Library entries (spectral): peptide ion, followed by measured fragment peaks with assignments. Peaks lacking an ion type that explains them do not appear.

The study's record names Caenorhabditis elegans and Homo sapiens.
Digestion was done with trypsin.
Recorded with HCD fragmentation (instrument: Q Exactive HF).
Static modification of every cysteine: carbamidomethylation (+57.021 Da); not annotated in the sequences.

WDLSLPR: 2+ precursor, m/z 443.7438
m=70.066 h=26 immonium P
m=86.097 h=100 immonium L/I
m=159.092 h=32 immonium W
m=173.128 h=5 internal-LS-CO
m=175.119 h=16 y1
m=201.123 h=11 internal-LS
m=229.118 h=7 internal-DL
m=255.146 h=14 y2-NH3
m=272.173 h=14 y2
m=302.114 h=5 b2
m=472.288 h=15 y4
m=585.375 h=19 y5
m=700.401 h=17 y6
Match probability: 99%

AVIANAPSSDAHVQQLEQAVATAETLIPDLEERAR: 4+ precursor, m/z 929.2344
m=257.125 h=19 internal-QQ
m=284.197 h=58 b3
m=299.172 h=29 internal-IAN
m=355.233 h=17 b4
m=370.210 h=17 internal-QQL
m=387.217 h=50 y6++
m=452.251 h=12 b5-NH3
m=493.257 h=31 y8++
m=540.316 h=25 b6
m=595.247 h=23 internal-PSSDAH
m=656.864 h=15 y11++
m=773.432 h=17 y6
m=807.427 h=16 y14++
m=842.946 h=29 y15++
m=892.486 h=19 y16++
m=968.487 h=21 y26+++
m=985.506 h=37 y8
m=992.024 h=14 y18++
m=992.529 h=20 y18++ M+1
m=1056.553 h=20 y19++
m=1058.870 h=100 y29+++
m=1082.549 h=29 y30+++
m=1113.104 h=18 y20++
m=1120.562 h=18 y31+++
m=1144.240 h=12 y32+++
m=1144.573 h=33 y32+++ M+1
m=1232.647 h=19 y22-NH3++
m=1241.154 h=54 y22++
m=1290.686 h=38 y23++
m=1359.220 h=19 y24++
m=1394.752 h=12 y25++
m=1587.790 h=20 y29++
Match probability: 99%

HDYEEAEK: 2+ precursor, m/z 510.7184
m=84.045 h=11 immonium E-H2O
m=84.081 h=30 immonium K-NH3
m=102.055 h=24 immonium E
m=110.072 h=100 immonium H
m=129.103 h=43 y1-H2O
m=130.087 h=31 y1-NH3
m=136.076 h=7 immonium Y
m=147.113 h=47 y1
m=173.092 h=4 internal-EA-CO
m=201.085 h=5 internal-EA
m=253.093 h=33 b2
m=258.144 h=15 y2-H2O
m=276.155 h=8 y2
m=347.192 h=10 y3
m=416.158 h=5 b3
m=476.236 h=4 y4
m=545.198 h=8 b4
m=674.241 h=10 b5
m=745.281 h=6 b6
m=768.343 h=6 y6
m=883.369 h=8 y7
Match probability: 99%

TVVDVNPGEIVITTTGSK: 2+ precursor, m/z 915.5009
m=129.103 h=17 y1-H2O
m=130.087 h=14 y1-NH3
m=147.113 h=13 y1
m=173.129 h=74 a2
m=187.107 h=11 internal-VD-CO
m=201.124 h=100 b2
m=214.118 h=10 internal-VN
m=215.103 h=20 internal-VD
m=215.139 h=8 internal-IT
m=284.124 h=13 internal-PGE
m=300.191 h=11 b3
m=314.171 h=13 internal-VVD
m=392.215 h=8 y4
m=397.210 h=36 b4-H2O
m=415.220 h=44 b4
m=493.262 h=9 y5
m=496.277 h=22 b5-H2O
m=514.284 h=9 b5
m=594.309 h=30 y6
m=601.833 h=11 y12++
m=609.358 h=8 internal-PGEIVI
m=610.318 h=9 b6-H2O
m=707.396 h=22 y7
m=806.466 h=19 y8
m=919.542 h=11 y9
m=1105.596 h=12 y11
m=1202.665 h=71 y12
m=1316.704 h=26 y13
Match probability: 99%

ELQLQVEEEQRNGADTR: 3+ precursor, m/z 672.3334
m=175.119 h=8 y1
m=214.155 h=5 internal-LQ-CO
m=215.139 h=27 a2
m=225.124 h=19 b2-H2O
m=242.150 h=16 internal-LQ
m=243.133 h=6 b2
m=276.167 h=100 y2
m=353.182 h=43 b3-H2O
m=371.192 h=11 b3
m=459.231 h=5 y8++
m=466.269 h=4 b4-H2O
m=519.252 h=4 y5
m=523.752 h=6 y9++
m=588.275 h=10 y10++
m=652.797 h=20 y11++
m=702.330 h=32 y12++
m=757.355 h=9 y13-H2O++
m=757.851 h=18 y13-NH3++
m=766.360 h=32 y13++
m=822.901 h=34 y14++
m=878.417 h=9 y15-NH3++
m=886.931 h=16 y15++
Match probability: 99%